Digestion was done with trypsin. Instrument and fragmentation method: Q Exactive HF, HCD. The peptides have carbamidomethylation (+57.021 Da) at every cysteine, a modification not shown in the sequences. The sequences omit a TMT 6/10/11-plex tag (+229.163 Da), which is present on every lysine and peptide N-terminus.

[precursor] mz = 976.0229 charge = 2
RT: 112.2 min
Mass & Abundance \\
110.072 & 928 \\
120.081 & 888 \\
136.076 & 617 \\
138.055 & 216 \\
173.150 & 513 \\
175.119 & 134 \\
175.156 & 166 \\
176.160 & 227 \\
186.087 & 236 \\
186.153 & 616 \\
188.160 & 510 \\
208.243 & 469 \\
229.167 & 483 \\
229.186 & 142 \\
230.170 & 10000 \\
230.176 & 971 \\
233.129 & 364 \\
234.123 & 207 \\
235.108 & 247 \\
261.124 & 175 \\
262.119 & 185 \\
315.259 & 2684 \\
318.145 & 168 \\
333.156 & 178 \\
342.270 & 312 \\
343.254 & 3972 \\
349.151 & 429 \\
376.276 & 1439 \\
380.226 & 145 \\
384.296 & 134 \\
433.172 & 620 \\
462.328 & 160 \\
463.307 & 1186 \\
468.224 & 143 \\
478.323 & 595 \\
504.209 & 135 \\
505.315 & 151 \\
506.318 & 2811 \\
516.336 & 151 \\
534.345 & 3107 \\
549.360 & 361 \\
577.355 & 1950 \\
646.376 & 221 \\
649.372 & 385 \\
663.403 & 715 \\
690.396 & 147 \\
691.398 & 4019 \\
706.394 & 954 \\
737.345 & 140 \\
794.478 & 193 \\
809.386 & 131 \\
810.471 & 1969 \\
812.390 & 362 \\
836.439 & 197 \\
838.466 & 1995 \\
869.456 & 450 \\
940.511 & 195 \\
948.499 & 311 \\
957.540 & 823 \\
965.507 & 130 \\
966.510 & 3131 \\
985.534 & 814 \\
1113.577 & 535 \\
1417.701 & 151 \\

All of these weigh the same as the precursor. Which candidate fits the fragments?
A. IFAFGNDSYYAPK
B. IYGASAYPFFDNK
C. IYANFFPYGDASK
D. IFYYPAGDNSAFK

C, namely IYANFFPYGDASK. Matched ions (b and y): 3 for A, 3 for B, 15 for C and 2 for D.

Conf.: 99%
Fragment ions: tag ion = 230.170 | b4 = 691.398 | b1 = 343.254 | y7 = 966.510 | y3 = 534.345 | b2 = 506.318 | a1 = 315.259 | b5 = 838.466 | a5 = 810.471 | b3 = 577.355 | y1 = 376.276 | y2 = 463.307 | y5 = 706.394 | F immonium = 120.081 | a6 = 957.540 | b6 = 985.534 | a4 = 663.403 | int PYGD = 433.172 | Y immonium = 136.076 | a2 = 478.323 | y8 = 1113.577 | y6 = 869.456 | int YAN = 349.151 | y4 = 649.372 | int PY-CO = 233.129 | a3 = 549.360 | y7-H2O = 948.499 | int YA = 235.108 | int AN = 186.087 | int NF-CO = 234.123 | int NF = 262.119 | int ANF = 333.156 | int PY = 261.124 | int PYG = 318.145 | b10 = 1417.701 | y3-H2O = 516.336 | int PYGDA = 504.209